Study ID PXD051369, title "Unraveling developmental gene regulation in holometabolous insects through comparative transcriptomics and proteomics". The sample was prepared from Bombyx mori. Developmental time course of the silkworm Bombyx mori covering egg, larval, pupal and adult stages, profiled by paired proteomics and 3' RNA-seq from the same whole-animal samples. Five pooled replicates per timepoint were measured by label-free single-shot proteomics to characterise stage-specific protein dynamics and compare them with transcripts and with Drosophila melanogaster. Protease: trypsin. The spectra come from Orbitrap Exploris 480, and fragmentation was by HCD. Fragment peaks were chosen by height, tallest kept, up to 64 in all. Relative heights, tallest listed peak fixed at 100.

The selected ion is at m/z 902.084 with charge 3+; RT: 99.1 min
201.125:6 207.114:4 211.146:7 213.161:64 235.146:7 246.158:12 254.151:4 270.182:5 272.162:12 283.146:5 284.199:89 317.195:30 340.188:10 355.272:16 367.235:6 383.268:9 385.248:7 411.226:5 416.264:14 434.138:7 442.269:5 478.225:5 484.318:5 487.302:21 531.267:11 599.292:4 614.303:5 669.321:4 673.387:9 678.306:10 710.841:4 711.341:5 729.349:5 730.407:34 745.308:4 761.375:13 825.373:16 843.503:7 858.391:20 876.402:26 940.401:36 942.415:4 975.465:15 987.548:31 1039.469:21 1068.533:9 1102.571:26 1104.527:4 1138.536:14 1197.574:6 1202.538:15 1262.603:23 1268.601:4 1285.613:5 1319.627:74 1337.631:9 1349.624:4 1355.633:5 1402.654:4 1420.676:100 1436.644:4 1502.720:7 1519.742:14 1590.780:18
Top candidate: IKNDEEEPLEASFYVDFM[Oxidation]NNQR
Est. probability: 0.99
Calculated monoisotopic mass: 2703.2123 Da
Bonds covered: 13 of 21
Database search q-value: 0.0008
Peptide ends: one end was not made by the enzyme
Order not fixed by the main ion series: I1-E6, N19-R22
Peak assignments: y4 (531.267), y5 (678.306), y6 (825.373), y7 (940.401), y8 (1039.469), y9 (1202.538), y10 (1349.624), y11 (1436.644), b6 (729.349), b7 (858.391), b8²⁺ (478.225), b9 (1068.533), b10 (1197.574), b10²⁺ (599.292), b11 (1268.601), b12 (1355.633), b13 (1502.720), y5-CH4SO (614.303), y6-CH4SO (761.375), y7-CH4SO (876.402), y9-CH4SO (1138.536), y10-CH4SO (1285.613), b6-H2O (711.341), b12-H2O (1337.631), b12-H2O²⁺ (669.321)